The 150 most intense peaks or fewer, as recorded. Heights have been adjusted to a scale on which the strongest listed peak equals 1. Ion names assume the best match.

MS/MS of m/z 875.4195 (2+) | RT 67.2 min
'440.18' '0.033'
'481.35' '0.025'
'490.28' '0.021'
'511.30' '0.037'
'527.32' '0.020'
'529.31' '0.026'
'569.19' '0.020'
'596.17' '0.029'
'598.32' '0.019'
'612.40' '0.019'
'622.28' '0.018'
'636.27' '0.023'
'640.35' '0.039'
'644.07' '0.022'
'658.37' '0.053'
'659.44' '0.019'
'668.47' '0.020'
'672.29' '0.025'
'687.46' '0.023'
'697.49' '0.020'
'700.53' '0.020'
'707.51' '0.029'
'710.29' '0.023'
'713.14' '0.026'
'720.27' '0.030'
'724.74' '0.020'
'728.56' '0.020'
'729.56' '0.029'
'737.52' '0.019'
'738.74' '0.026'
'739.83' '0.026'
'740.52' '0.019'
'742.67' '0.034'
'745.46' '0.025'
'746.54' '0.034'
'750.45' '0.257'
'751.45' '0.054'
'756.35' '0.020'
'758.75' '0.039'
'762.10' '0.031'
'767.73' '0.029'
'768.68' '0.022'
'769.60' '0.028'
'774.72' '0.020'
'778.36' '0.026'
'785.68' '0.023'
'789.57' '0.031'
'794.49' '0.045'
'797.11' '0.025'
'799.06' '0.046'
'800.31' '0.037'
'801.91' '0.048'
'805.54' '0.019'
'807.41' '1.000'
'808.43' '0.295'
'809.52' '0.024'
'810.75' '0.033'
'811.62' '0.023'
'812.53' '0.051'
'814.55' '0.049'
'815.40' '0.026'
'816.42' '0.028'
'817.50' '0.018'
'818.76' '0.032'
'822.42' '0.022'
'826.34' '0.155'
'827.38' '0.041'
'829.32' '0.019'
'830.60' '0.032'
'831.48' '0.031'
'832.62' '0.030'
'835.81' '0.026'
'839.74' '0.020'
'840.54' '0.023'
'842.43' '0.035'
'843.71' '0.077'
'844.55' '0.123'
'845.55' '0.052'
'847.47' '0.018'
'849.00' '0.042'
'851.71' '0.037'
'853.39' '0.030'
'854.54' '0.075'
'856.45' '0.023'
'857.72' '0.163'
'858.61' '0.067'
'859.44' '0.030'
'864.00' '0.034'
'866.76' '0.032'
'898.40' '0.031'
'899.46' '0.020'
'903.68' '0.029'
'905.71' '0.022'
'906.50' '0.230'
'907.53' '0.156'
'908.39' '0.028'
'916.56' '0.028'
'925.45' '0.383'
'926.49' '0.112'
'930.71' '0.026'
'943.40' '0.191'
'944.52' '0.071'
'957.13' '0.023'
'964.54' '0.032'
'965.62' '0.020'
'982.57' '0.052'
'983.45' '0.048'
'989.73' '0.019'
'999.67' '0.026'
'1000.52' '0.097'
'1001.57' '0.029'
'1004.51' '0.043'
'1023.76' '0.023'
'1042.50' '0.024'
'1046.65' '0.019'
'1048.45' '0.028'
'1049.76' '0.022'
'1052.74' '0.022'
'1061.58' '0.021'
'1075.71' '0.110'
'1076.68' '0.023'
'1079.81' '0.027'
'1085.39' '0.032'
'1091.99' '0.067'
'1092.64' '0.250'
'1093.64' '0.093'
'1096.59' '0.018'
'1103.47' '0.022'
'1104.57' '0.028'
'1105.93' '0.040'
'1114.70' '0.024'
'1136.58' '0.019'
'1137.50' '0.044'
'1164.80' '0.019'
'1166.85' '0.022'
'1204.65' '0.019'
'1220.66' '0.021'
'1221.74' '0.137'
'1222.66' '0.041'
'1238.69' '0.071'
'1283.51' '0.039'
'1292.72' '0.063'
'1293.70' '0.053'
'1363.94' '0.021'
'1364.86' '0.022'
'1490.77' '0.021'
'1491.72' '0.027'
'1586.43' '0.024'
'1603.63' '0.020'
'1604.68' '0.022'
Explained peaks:
  490.28 y4
  750.45 y6 +PY
  807.41 y7 +G
  906.50 y8 +V
  1092.64 y9 +W
  1221.74 y10 +E
  1292.72 y11 +A
  529.31 b6
  658.37 b7 +E
  844.55 b8 +W
  943.40 b9 +V
  1000.52 b10 +G
  1490.77 b14
  511.30 b6-H2O
  640.35 b7-H2O
  826.34 b8-H2O
  925.45 b9-H2O
  982.57 b10-H2O
  659.44 b7 iso1
  751.45 y6 iso1
  808.43 y7 iso1
  827.38 b8-H2O iso1
  845.55 b8 iso1
  907.53 y8 iso1
  926.49 b9-H2O iso1
  944.52 b9 iso1
  1001.57 b10 iso1
  1093.64 y9 iso1
  1222.66 y10 iso1
  1293.70 y11 iso1
Proposed peptide: GTIDAAEWVGPYDDLK (0.90)
PTMs: none | Formula: C79H116N18O27 | Monoisotopic mass: 1748.8257 Da | Mass error: -0.7 ppm | Measured neutral mass: 1748.824 Da | Residues the ladder does not order: G1-A5, P11-Y12, L15-K16

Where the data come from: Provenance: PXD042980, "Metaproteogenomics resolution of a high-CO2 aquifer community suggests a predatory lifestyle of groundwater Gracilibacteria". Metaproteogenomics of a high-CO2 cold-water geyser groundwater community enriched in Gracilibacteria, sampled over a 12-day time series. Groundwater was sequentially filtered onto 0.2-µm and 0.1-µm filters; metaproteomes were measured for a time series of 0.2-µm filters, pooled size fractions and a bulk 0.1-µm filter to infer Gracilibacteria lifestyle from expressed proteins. Proteolysis was carried out with trypsin. Instrument: LTQ Orbitrap Elite; fragmentation: CID. Fragment m/z values are accurate only to about 0.5.